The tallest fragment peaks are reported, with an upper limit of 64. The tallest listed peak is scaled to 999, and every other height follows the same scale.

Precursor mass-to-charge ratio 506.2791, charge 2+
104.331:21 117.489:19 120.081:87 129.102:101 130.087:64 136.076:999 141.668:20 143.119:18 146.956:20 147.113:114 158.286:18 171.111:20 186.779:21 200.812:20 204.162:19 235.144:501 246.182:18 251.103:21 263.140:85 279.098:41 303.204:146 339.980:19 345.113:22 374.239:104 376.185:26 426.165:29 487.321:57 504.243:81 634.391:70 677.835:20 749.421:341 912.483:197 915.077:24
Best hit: VYDFLAGVK
Conf.: 99%
Modifications: none
Formula: C49H74N10O13
Monoisotopic mass: 1010.5437 Da
Mass error: -0.0 ppm
Intensity explained: 89%
Protein: Aerobic glycerol-3-phosphate dehydrogenase (glpD, P18158)
Position in protein: 127-135
Precursor neutral mass: 1010.544 Da
Residues whose order the peaks leave open: none
Peak labels: 147.113 y1, 246.182 y2, 303.204 y3, 374.239 y4, 487.321 y5, 634.391 y6, 749.421 y7, 912.483 y8, 263.140 b2, 129.102 y1-18, 130.087 y1-17, 235.144 a2, 251.103 internal YD-28, 279.098 internal YD, 376.185 internal DFL, 426.165 internal YDF, 120.081 F immonium, 136.076 Y immonium

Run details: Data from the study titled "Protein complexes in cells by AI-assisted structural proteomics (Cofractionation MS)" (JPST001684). The analysed material came from Bacillus subtilis subsp. subtilis str. 168. Sample details: strain: 168. Digestion of the proteins employed trypsin. Analysis was carried out on Q Exactive.